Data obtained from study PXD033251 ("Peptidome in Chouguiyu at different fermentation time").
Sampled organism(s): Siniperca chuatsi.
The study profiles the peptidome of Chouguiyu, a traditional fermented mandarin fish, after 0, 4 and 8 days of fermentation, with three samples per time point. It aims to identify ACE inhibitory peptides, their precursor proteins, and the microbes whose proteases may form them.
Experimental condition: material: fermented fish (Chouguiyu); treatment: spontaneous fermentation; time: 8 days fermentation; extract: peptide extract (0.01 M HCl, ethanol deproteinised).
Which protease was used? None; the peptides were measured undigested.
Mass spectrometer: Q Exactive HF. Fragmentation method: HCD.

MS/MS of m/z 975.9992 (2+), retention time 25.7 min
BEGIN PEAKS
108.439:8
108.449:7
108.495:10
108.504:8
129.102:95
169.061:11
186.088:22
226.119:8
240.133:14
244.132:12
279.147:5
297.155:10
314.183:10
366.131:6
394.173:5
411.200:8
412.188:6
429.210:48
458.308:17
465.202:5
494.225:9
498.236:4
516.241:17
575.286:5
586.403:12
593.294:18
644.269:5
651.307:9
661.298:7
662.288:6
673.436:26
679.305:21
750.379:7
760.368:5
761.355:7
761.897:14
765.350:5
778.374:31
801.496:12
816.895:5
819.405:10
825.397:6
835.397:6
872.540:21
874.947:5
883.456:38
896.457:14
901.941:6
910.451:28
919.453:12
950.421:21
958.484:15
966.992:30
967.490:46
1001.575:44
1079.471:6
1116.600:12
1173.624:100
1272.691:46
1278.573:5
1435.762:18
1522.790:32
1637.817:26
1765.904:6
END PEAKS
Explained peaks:
169.061: b2-NH3
186.088: b2
244.132: int. KD
297.155: b3-NH3
314.183: b3
366.131: int. DSY
411.200: b4-H2O
429.210: b4
458.308: y4
465.202: int. DSYV
494.225: int. KDSY
498.236: b5-H2O
516.241: b5
586.403: y5
651.307: a6
661.298: b6-H2O
673.436: y6
679.305: b6
750.379: a7
760.368: b7-H2O
761.355: b7-NH3
761.897: y14 2+
778.374: b7
801.496: y7
819.405: y15 2+
825.397: b15 2+
835.397: b8
872.540: y8
874.947: y16-NH3 2+
883.456: y16 2+
901.941: b17-NH3 2+
910.451: b17 2+
950.421: b9
966.992: precursor-H2O 2+
967.490: precursor-NH3 2+
1001.575: y9
1079.471: b10
1116.600: y10
1173.624: y11
1272.691: y12
1435.762: y13
1522.790: y14
1637.817: y15
1765.904: y16
Rank 1: GQKDSYVGDEAQSKRGIL (confidence 0.99)
PTMs: none; Formula: C82H135N25O30; Calculated mass: 1949.9807 Da; Intensity explained: 77%; Backbone bonds with an ion: 15 of 17